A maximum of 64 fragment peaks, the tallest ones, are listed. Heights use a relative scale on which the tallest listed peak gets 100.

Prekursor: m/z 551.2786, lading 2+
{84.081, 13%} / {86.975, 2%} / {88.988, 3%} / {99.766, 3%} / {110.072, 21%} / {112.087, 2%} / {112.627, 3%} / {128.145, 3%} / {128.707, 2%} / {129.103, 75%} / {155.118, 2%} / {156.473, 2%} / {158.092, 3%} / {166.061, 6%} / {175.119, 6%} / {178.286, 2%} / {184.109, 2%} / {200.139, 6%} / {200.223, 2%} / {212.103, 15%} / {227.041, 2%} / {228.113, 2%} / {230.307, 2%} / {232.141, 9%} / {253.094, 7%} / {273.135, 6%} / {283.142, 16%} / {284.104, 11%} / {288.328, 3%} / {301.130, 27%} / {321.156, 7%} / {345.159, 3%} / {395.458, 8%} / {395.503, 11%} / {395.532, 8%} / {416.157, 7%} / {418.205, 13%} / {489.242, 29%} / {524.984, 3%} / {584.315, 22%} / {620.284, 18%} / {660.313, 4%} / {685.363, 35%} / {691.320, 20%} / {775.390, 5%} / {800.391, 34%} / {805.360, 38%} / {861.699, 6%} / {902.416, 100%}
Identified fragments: 175.119 is y1, 232.141 is y2, 418.205 is y4, 489.242 is y5, 620.284 is y6, 691.320 is y7, 805.360 is y8, 902.416 is y9, 200.139 is b2, 158.092 is y1-NH3, 283.142 is PNA internal, 84.081 is imm(K-NH3), 112.087 is imm(R-NH3)
Top hit: AKPNAMAGEGR, probability 0.99
PTMs: none | Calculated monoisotopic mass: 1100.5397 Da | Precursor error: +2.7 ppm | Cleavages seen: 8 of 10 | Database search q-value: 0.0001 | Source protein: Coatomer subunit gamma (G4V6J3) | Position in protein: 613-623 | Species: Schistosoma mansoni | Order not fixed by the main ion series: A1-K2, G8-E9
Apparently also in the isolation window: YHDTPPSQR/2 at m/z 550.76, with 301.130 is b2, 416.157 is b3, 584.315 is y5, 685.363 is y6, 800.391 is y7

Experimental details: The biological source of the sample is Schistosoma mansoni. Conditions of this sample: material: esophageal fragment; time: adult, 45 days after mouse infection. Cleaved with trypsin.